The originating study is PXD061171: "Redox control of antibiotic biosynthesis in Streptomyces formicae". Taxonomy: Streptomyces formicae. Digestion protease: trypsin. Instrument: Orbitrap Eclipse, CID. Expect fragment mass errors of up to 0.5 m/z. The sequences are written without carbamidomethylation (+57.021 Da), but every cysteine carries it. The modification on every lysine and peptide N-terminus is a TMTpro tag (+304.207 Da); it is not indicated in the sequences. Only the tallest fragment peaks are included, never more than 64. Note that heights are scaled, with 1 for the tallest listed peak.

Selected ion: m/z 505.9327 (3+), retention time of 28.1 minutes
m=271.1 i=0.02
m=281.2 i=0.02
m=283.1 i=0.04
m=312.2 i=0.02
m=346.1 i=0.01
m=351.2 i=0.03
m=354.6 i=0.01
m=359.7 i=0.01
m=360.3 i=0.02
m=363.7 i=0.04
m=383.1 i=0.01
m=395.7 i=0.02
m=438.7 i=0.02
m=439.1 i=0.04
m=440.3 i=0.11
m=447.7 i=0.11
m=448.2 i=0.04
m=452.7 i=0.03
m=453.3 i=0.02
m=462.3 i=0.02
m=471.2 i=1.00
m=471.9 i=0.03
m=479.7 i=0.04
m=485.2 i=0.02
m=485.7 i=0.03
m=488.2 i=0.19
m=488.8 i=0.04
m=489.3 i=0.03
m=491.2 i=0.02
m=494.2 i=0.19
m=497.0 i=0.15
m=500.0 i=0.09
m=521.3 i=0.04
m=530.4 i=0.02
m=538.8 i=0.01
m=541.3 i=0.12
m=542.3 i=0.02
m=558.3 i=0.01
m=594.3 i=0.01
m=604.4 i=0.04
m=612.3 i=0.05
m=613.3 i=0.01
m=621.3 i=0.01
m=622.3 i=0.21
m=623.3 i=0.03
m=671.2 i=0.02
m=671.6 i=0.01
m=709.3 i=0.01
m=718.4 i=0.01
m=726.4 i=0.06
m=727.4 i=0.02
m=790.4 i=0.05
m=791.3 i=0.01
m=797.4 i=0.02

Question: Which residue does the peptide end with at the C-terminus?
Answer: Arginine, written R.

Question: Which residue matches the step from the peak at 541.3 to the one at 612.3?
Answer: A gap of 71.0 fits alanine (A), residue mass 71.0.

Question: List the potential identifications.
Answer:
1) SETPANATGAHR (confidence 99%)

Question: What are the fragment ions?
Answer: 440.3 [y(4)], 541.3 [y(5) +T], 612.3 [y(6) +A], 726.4 [y(7) +N], 363.7 [y(7) 2+], 447.7 [y(9) 2+ +PA], 521.3 [b(2) +SE], 622.3 [b(3) +T], 790.4 [b(5) +PA], 452.7 [b(6) 2+ +N], 488.2 [b(7) 2+ +A], 604.4 [b(3)-H2O], 500.0 [p-H2O 3+], 542.3 [y(5) M+1], 613.3 [y(6) M+1], 623.3 [b(3) M+1], 727.4 [y(7) M+1], 791.3 [b(5) M+1]

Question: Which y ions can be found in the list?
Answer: y4, y5, y6, y7 and y9.

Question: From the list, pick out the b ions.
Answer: b2, b3, b5, b6 and b7.

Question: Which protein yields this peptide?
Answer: Alanine-rich protein (KY5_4511, A0A291QCV3), residues 5 to 16.